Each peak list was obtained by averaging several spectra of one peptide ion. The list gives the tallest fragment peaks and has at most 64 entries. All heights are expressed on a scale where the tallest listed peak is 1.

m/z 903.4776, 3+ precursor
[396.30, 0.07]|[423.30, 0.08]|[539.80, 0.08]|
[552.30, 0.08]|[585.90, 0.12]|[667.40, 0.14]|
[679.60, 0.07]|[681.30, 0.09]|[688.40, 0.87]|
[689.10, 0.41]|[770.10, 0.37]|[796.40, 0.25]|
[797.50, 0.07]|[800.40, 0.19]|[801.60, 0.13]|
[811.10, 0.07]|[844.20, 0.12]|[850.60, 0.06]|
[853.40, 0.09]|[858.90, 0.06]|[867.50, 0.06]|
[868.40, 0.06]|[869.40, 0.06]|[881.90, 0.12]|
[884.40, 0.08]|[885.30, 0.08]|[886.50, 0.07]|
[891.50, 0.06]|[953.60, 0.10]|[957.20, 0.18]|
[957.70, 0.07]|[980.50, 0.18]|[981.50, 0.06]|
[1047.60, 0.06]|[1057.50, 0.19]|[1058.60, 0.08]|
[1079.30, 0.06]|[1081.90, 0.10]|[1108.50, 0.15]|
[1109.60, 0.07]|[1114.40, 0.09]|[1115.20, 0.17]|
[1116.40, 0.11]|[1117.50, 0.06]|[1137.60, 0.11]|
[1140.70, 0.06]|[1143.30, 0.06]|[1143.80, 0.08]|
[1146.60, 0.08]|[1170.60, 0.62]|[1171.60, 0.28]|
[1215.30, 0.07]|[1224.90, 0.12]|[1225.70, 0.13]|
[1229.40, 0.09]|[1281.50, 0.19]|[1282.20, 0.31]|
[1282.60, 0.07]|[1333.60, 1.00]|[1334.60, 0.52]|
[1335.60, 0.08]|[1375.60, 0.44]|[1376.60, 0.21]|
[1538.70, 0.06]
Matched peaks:
- 423.30: y3
- 552.30: y4
- 681.30: y5
- 796.40: y6
- 980.50: y8
- 1108.50: y9
- 1375.60: y12
- 688.40: y12++
- 1538.70: y13
- 770.10: y13++
- 800.40: b7
- 1057.50: b10
- 1170.60: b11
- 585.90: b11++
- 1333.60: b12
- 667.40: b12++
- 957.20: b18++
- 1079.30: b20++
- 1143.80: b21++
- 1224.90: b22++
- 1281.50: b23++
- 797.50: y6 iso1
- 981.50: y8 iso1
- 1058.60: b10 iso1
- 1109.60: y9 iso1
- 1171.60: b11 iso1
- 1334.60: b12 iso1
- 1376.60: y12 iso1
Best hit: Q[Gln->pyro-Glu]VEHPLLSGLLYPGLQALDEEYLK (prob. 99%)
PTMs: cyclisation to pyroglutamate on Q1 | Molecular formula: C126H194N28O38 | Calculated monoisotopic mass: 2707.4109 Da | Matched intensity: 65% | Cleavages seen: 12 of 23 | From protein: Tyrosine--tRNA ligase, cytoplasmic (Yars1, Q4KM49) | Location: 155-178 | Residues whose order the peaks leave open: Q1-L7, S8-L10, P13-L15, A17-L18

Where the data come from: Source organism: Rattus norvegicus. Fragmentation used: CID. Low-resolution MS/MS; allow 0.5 m/z on fragment masses.